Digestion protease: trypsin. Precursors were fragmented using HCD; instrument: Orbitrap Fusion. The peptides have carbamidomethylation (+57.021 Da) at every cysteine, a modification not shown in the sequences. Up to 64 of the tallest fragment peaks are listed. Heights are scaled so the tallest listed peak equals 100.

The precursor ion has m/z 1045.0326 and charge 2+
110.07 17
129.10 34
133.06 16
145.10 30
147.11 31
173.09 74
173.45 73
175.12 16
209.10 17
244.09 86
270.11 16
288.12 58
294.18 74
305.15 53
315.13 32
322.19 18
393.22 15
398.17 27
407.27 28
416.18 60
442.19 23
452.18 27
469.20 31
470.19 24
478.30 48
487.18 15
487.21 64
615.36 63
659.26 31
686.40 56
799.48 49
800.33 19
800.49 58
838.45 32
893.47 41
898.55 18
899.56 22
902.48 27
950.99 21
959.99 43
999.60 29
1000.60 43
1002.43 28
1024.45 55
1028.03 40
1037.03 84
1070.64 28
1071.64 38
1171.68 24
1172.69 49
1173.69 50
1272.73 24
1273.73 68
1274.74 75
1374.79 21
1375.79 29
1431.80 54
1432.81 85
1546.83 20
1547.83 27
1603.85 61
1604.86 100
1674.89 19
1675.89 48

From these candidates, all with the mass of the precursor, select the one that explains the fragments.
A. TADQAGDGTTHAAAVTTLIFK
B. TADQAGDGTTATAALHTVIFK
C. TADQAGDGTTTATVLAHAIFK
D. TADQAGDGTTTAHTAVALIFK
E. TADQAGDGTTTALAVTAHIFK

Final answer: C, TADQAGDGTTTATVLAHAIFK.

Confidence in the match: 99%
Annotated peaks: 110.07: H immonium | 129.10: y1-H2O | 145.10: a2 | 147.11: y1 | 173.09: b2 | 244.09: AGD internal | 270.11: b3-H2O | 288.12: b3 | 294.18: y2 | 315.13: ADQ internal | 322.19: LAH internal | 393.22: LAHA internal | 398.17: b4-H2O | 407.27: y3 | 416.18: b4 | 469.20: b5-H2O | 470.19: b5-NH3 | 478.30: y4 | 487.21: b5 | 615.36: y5 | 659.26: b7 | 686.40: y6 | 799.48: y7 | 898.55: y8 | 999.60: y9 | 1070.64: y10 | 1171.68: y11 | 1272.73: y12